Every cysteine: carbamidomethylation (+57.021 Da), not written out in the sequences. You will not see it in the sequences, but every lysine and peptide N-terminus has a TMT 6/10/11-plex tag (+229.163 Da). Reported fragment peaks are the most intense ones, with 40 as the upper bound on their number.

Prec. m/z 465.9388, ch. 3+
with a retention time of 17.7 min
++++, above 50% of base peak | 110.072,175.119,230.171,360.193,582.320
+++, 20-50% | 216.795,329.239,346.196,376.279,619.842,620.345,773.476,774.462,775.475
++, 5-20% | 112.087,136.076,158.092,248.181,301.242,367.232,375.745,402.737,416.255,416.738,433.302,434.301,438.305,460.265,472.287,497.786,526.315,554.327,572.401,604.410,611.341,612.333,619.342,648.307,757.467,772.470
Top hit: DKEYLNR
How sure: 0.98
Next best: none close
Mods: only the fixed ones
Elemental formula: C56[13C]8H104N14[15N]2O18
Calculated mass: 1394.7924 Da
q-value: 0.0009
Source protein: Progesterone immunomodulatory binding factor 1 (Pibf1, D3ZU21)
Position in protein: 319-325
Protein's organism: Rattus norvegicus
Residues the ladder does not order: K2-E3
Interpreted peaks: {"112.087": "imm R-NH3", "136.076": "imm Y", "158.092": "y1-NH3", "175.119": "y1", "230.171": "whole tag", "416.255": "b3²⁺", "460.265": "precursor-NH3³⁺", "497.786": "b4²⁺", "526.315": "y6²⁺", "554.327": "b5²⁺", "611.341": "b6²⁺"}

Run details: The sample under study is from Rattus norvegicus. Protein cleavage by trypsin. Instrument: Q Exactive HF (fragmentation by HCD).